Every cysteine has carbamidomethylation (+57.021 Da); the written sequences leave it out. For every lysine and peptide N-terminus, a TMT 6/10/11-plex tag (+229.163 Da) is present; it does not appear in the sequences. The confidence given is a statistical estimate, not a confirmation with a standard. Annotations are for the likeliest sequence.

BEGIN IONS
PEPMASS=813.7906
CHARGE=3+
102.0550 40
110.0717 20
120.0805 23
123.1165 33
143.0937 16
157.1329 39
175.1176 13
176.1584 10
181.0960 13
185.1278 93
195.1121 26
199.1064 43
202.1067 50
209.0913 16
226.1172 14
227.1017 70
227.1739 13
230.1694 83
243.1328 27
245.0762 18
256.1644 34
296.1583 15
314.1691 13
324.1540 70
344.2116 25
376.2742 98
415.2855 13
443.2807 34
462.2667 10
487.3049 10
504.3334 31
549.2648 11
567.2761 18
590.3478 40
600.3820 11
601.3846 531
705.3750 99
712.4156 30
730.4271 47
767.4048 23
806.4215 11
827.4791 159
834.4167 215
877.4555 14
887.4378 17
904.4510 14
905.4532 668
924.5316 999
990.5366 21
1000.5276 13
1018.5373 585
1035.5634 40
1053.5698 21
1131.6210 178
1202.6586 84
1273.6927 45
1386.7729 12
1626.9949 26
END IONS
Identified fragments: 376.2742: y1 | 504.3334: y2 | 601.3846: y3 | 730.4271: y4 | 827.4791: y5 | 924.5316: y6 | 1053.5698: y7 | 344.2116: b1 | 443.2807: b2 | 590.3478: b3 | 705.3750: b4 | 834.4167: b5 | 905.4532: b6 | 1018.5373: b7 | 1131.6210: b8 | 1202.6586: b9 | 1273.6927: b10 | 1386.7729: b11 | 487.3049: y2-NH3 | 712.4156: y4-H2O | 1035.5634: y7-H2O | 887.4378: b6-H2O | 1000.5276: b7-H2O | 415.2855: a2 | 806.4215: a5 | 877.4555: a6 | 990.5366: a7 | 157.1329: int. AI-CO | 185.1278: int. AI | 195.1121: int. PP | 199.1064: int. EP-CO | 209.0913: int. EP-H2O | 226.1172: int. PQ | 227.1017: int. EP | 227.1739: int. IL | 243.1328: int. LE | 245.0762: int. DE | 256.1644: int. LAA | 296.1583: int. EAI-H2O | 314.1691: int. EAI | 324.1540: int. EPP | 549.2648: int. PPEPQ | 102.0550: immonium E | 120.0805: immonium F | 230.1694: cleaved tag
Putative peptide: NVFDEAILAALEPPEPQK
Est. probability: 99%
Molecular formula: C106[13C]8H181N23[15N]2O33
Precursor mass error: +1.5 ppm
Share of listed intensity explained: 95%
Backbone bonds with an ion: 17 of 17
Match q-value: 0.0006
Protein: Uncharacterized protein (NEMVEDRAFT_v1g189251, A7SFJ1)

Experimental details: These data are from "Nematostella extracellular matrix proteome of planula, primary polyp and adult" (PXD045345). Biological source: Nematostella vectensis. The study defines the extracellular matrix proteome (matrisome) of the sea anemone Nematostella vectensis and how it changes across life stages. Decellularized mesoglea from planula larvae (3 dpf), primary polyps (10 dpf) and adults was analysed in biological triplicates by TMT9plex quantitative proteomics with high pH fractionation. Sample details: material: decellularized mesoglea (extracellular matrix). The proteins were cleaved with trypsin. Note that the instrument was Q Exactive.